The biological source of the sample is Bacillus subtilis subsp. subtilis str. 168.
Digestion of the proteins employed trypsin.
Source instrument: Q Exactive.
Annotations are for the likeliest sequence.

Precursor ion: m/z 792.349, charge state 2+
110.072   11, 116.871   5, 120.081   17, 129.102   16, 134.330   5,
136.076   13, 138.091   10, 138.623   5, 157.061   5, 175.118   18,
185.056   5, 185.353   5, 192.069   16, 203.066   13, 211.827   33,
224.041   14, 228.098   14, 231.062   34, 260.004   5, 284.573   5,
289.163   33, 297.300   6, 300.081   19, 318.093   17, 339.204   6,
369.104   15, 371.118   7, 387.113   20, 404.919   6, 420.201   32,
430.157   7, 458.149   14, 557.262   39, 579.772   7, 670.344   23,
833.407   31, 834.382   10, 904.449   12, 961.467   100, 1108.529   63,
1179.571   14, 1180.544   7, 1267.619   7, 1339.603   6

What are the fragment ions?
y1 +R	175.12
y3 +GG	289.16
y4 +M	420.20
y5 +H	557.26
y6 +L	670.34
y7 +Y	833.41
y8 +A	904.45
y9 +G	961.47
y10 +F	1108.53
y11 +A	1179.57
b2 +DD	231.06
b3 +S	318.09
b3-H2O	300.08
b4-H2O	387.11
b5-H2O	458.15
a2	203.07
immonium H	110.07
immonium F	120.08
immonium Y	136.08

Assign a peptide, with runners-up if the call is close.
- DDSSAFGAYLHMGGR	99%

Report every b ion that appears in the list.
b2 and b3.

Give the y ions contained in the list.
y1, y3, y4, y5, y6, y7, y8, y9, y10 and y11.

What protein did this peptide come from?
Elongation factor Ts (tsf, P80700), residues 147 to 161.

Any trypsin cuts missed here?
No missed cleavages.